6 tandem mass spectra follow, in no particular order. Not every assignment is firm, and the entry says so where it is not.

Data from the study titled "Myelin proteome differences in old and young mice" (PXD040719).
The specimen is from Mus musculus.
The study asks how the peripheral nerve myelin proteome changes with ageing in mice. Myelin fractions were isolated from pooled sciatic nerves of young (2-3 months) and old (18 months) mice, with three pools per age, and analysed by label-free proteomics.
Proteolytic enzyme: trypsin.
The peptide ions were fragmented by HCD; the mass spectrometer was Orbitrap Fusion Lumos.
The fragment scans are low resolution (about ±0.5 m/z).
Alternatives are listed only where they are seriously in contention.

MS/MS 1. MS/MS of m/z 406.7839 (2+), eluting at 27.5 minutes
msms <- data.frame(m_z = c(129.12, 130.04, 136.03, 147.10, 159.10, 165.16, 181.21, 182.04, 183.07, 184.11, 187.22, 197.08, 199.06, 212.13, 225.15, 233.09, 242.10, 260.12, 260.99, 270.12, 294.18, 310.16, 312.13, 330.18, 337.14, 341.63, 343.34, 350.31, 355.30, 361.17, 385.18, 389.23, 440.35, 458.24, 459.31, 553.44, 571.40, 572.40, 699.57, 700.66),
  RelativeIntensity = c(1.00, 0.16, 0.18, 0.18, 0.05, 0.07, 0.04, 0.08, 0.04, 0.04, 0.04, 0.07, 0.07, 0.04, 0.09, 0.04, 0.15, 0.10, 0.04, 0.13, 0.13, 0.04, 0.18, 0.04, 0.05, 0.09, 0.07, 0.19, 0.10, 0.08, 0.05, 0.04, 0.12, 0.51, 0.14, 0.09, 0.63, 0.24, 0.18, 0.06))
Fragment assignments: 129.12 y1-H2O, 147.10 y1, 225.15 b2-NH3, 242.10 b2, 260.12 y2, 337.14 b3-H2O, 343.34 y3-H2O, 350.31 y6++, 355.30 b3, 361.17 y3, 440.35 y4-H2O, 458.24 y4, 459.31 y4 13C, 553.44 b5, 571.40 y5, 572.40 y5 13C, 699.57 y6, 700.66 y6 13C
Candidate sequences:
* LKLPTLK, almost certain, 99%
Monoisotopic mass: 811.5531 Da
Precursor error: +0.2 ppm
From protein: Periaxin (Prx, O55103)
Protein positions: 416-422

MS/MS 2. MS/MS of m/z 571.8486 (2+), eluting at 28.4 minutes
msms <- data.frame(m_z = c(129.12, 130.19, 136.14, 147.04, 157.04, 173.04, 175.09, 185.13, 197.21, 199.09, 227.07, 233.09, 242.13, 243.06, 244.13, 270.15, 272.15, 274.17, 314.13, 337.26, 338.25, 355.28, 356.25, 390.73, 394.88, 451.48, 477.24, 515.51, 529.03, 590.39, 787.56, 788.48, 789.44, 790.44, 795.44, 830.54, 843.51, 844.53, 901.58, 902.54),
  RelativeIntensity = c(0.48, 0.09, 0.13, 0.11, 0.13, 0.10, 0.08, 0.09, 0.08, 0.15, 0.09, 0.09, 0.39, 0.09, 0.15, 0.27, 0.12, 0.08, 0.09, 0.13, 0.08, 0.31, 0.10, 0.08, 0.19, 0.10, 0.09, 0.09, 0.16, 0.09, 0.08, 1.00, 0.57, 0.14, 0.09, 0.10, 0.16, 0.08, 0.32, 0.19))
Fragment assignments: 157.04 y1-H2O, 175.09 y1, 242.13 b2, 244.13 y2-H2O, 337.26 b3-H2O, 355.28 b3, 356.25 b3 13C, 394.88 y8++, 451.48 y9++, 477.24 y5, 515.51 y10++, 590.39 y6, 788.48 y8, 789.44 y8 13C, 901.58 y9, 902.54 y9 13C
Candidate sequences:
* LKLPTLGTGSR, almost certain, 99%
Monoisotopic mass: 1141.6819 Da
Precursor error: +0.6 ppm
From protein: Periaxin (Prx, O55103)
Protein positions: 1181-1191

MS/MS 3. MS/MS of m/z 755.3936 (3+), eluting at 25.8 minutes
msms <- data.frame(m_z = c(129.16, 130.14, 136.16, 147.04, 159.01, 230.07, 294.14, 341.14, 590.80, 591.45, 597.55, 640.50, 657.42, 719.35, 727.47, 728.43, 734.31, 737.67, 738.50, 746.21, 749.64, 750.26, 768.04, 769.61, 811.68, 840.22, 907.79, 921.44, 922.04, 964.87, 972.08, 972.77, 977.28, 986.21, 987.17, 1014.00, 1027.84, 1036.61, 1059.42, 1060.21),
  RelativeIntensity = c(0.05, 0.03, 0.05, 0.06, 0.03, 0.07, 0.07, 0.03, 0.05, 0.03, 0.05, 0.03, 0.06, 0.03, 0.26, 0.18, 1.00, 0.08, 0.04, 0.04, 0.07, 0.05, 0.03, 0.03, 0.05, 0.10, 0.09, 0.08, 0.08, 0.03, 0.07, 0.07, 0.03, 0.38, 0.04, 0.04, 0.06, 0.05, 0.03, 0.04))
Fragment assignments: 136.16 immonium Y, 147.04 y1, 230.07 a2, 294.14 y2, 590.80 b11++, 727.47 b7, 768.04 b15++, 769.61 y14++, 811.68 b16++, 840.22 b17++, 921.44 b18++, 986.21 b19++, 1059.42 b20++
Candidate sequences:
* RTVPTGDLALRPGTVSGYEM[Oxidation]K, almost certain, 99%
Monoisotopic mass: 2263.1631 Da
Precursor error: -1.8 ppm
From protein: Periaxin (Prx, O55103)
Protein positions: 98-118

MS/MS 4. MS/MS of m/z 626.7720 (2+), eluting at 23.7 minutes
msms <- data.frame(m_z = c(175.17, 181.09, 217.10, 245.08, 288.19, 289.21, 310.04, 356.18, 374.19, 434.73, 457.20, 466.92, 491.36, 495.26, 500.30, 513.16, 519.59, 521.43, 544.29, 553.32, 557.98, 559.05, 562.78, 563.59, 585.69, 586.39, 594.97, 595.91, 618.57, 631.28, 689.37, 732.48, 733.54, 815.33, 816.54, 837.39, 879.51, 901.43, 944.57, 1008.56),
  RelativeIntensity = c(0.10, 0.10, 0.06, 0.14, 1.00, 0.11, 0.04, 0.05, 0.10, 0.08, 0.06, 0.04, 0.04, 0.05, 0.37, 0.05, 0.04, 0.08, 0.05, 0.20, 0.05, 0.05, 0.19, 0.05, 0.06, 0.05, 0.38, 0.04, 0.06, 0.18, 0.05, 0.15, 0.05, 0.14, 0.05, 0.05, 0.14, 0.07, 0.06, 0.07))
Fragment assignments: 175.17 y1, 217.10 a2, 245.08 b2, 288.19 y2, 356.18 b3-H2O, 374.19 b3, 500.30 y4, 553.32 y9++, 631.28 y5, 732.48 y6, 733.54 y6 13C, 879.51 y7, 1008.56 y8
Candidate sequences:
* M[Oxidation]PEM[Oxidation]TMPDIR, almost certain, 99%
Monoisotopic mass: 1251.5298 Da
Precursor error: -0.3 ppm
From protein: Periaxin (Prx, O55103)
Protein positions: 648-657

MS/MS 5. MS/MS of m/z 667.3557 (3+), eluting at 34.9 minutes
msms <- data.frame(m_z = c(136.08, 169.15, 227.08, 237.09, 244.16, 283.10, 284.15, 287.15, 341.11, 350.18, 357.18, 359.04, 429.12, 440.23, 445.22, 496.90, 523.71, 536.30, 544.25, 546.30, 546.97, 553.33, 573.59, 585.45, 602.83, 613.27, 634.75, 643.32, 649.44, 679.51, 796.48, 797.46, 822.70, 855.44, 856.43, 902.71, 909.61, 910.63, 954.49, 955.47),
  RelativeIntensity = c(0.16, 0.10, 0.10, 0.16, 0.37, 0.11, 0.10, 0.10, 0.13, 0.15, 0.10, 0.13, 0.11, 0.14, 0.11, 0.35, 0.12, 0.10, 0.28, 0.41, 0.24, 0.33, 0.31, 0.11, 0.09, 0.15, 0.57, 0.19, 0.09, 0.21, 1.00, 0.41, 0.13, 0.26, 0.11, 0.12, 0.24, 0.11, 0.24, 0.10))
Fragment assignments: 169.15 a2, 244.16 y2, 357.18 y3, 445.22 a4, 523.71 y9++, 544.25 b5, 546.30 b10++, 573.59 y10++, 602.83 b11++, 634.75 y17+++, 643.32 b6, 679.51 y12++, 796.48 y7, 797.46 y7 13C, 822.70 b15++, 855.44 b8, 856.43 b8 13C, 902.71 y16++, 909.61 y8, 910.63 y8 13C, 954.49 b9, 955.47 b9 13C
Candidate sequences:
* VPEM[Oxidation]AVPDVHLPDVQLPK, almost certain, 98%
Monoisotopic mass: 1999.0448 Da
Precursor error: +0.2 ppm
From protein: Periaxin (Prx, O55103)
Protein positions: 539-556

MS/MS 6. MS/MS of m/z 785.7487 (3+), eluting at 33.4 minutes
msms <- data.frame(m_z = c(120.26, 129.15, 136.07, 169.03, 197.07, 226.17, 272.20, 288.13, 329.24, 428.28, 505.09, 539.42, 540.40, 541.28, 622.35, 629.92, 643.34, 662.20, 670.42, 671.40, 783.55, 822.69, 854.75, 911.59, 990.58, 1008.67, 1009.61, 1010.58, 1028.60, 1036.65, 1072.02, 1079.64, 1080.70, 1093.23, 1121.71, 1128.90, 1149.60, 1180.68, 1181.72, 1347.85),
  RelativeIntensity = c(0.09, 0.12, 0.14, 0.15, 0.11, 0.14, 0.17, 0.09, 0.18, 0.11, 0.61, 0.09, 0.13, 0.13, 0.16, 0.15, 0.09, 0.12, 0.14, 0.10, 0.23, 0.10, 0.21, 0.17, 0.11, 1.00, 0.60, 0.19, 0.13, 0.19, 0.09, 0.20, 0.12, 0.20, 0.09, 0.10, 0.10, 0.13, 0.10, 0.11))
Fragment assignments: 120.26 immonium F, 136.07 b3++, 272.20 y2, 329.24 y3, 428.28 y4, 505.09 y9++, 540.40 y10++, 541.28 y5, 629.92 b14-H2O++, 643.34 a7, 670.42 y6, 783.55 y7, 911.59 y8, 990.58 y9-H2O, 1008.67 y9, 1009.61 y9 13C, 1028.60 b12, 1079.64 y10, 1080.70 y10 13C, 1180.68 y11, 1181.72 y11 13C
Candidate sequences:
* AKAEAEAATGAGFTAPQIELVGPR, about even, 50%
* AKAEAEAATGAGFTAPQLELVGPR, about even, 50%
I/L variants: identical fragment masses.